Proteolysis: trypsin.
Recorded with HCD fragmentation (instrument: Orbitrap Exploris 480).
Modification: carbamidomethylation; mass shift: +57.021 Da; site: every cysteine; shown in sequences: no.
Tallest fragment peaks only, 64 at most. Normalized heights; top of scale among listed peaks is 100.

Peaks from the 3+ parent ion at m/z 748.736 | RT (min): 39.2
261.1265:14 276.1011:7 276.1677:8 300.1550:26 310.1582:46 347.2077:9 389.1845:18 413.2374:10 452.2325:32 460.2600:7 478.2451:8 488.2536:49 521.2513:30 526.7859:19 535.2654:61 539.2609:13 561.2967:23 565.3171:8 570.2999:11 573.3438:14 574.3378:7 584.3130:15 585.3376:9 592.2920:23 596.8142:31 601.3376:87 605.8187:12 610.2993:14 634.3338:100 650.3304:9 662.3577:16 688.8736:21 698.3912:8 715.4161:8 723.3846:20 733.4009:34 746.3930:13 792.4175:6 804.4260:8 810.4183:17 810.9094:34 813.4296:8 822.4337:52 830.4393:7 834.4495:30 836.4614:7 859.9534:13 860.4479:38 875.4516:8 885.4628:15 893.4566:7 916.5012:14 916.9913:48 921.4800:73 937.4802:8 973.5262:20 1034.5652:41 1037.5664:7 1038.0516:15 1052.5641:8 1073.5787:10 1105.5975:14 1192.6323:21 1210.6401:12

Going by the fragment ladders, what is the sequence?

The precursor, m/z 748.736 with charge state 3+, has neutral mass 2243.186 Da.

y series (read from the C-terminus; start 19.018, water plus a proton):
y2 276.1677: +257.1499 = a gap that could be E + K, or R + T
y3 347.2077: +71.0400 = A
y4 478.2451: +131.0374 = M
y5 535.2654: +57.0203 = G
y6 634.3338: +99.0684 = V
y7 733.4009: +99.0671 = V
y8 834.4495: +101.0486 = T
y9 921.4800: +87.0305 = S
y10 1034.5652: +113.0852 = L/I
y11 1105.5975: +71.0323 = A
y12 1192.6323: +87.0348 = S
Going from the last y ion to the whole peptide (MH+): 1051.56 = a gap that this step does not resolve

b series (read from the N-terminus; start 1.007, a proton):
b2 261.1265: +260.1192 = a gap that could be L/I + M(+15.99), or P + Y
b3 389.1845: +128.0580 = Q
b4 488.2536: +99.0691 = V
b5 601.3376: +113.0840 = L/I
b6 698.3912: +97.0536 = P
b7 1052.5641: +354.1729 = K(+226.08)
b9 1210.6401: +158.0760 = a gap that could be A + S, or G + T

Sequence with mass gaps: [260.1192 Da]QVLPK(bio)SALSTVVGMA[257.1499 Da]. Leu and Ile weigh the same, so both are written L.

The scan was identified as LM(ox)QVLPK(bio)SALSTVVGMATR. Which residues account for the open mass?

Gap 260.1192 -> LM(ox) (260.119)
Gap 257.1499 -> TR (257.149)
Total: 2243.184 Da calculated, 2243.186 Da from the precursor.

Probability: 0.90
Interpreted peaks: 634.3338 = y6; 601.3376 = b5; 921.4800 = y9; 535.2654 = y5; 822.4337 = y14++; 488.2536 = b4; 1034.5652 = y10; 733.4009 = y7; 452.2325 = internal PK(bio); 596.8142 = y12++; 834.4495 = y8; 521.2513 = internal PK(bio)S-H2O; 561.2967 = b8-H2O++; 1192.6323 = y12; 723.3846 = internal PK(bio)SAL; 526.7859 = b7++; 389.1845 = b3; 810.4183 = internal PK(bio)SALS; 662.3577 = b10++; 584.3130 = b5-NH3; 1105.5975 = y11; 261.1265 = b2; 610.2993 = internal PK(bio)SA; 573.3438 = a5; 539.2609 = internal PK(bio)S; 1210.6401 = b9; 605.8187 = b9++; 570.2999 = b8++; 347.2077 = y3; 813.4296 = y14-H2O++; 276.1677 = y2; 565.3171 = internal LPK(bio); 478.2451 = y4; 698.3912 = b6; 1052.5641 = b7; 460.2600 = a4; 276.1011 = internal M(ox)Q